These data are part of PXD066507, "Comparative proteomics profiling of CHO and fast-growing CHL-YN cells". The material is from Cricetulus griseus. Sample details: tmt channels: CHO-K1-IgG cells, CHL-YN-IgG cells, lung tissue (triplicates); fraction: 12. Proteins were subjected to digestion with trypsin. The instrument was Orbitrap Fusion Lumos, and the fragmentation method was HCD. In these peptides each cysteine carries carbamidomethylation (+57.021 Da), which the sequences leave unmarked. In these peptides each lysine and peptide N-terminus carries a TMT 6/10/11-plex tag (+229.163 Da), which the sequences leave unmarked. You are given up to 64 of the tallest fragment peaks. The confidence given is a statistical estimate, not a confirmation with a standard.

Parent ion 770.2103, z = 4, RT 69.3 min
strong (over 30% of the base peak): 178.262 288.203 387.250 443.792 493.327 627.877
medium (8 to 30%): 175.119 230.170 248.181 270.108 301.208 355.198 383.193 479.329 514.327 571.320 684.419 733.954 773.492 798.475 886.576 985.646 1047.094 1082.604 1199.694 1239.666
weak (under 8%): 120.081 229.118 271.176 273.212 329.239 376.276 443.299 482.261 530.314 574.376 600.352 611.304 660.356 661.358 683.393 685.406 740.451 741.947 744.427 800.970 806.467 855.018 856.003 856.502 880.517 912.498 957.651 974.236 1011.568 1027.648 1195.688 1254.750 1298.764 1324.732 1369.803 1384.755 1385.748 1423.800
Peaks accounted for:
175.119	y1
288.203	y2
571.320	y5
1027.648	y7
514.327	y7^2+
1199.694	y9
600.352	y9^2+
1298.764	y10
1369.803	y11
685.406	y11^2+
741.947	y12^2+
806.467	y13^2+
856.003	y14^2+
1047.094	y18^2+
301.208	b1
773.492	b3
387.250	b3^2+
886.576	b4
443.792	b4^2+
985.646	b5
493.327	b5^2+
1254.750	b8
627.877	b8^2+
684.419	b9^2+
733.954	b10^2+
798.475	b11^2+
855.018	b12^2+
271.176	y2-NH3
273.212	a1
957.651	a5
229.118	int(DI)
270.108	int(PGD)
383.193	int(PGDI)
482.261	int(PGDIV)
530.314	int(GDK)
611.304	int(PGDIVE)
230.170	cleaved tag
856.502	y14^2+ M+1
Top hit: AKDIVPGDIVEIAVGDKVPADIR (99%)
Modifications: only the fixed ones; Error: +0.5 ppm; Share of listed intensity explained: 77%; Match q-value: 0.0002; Observed mass: 3076.812 Da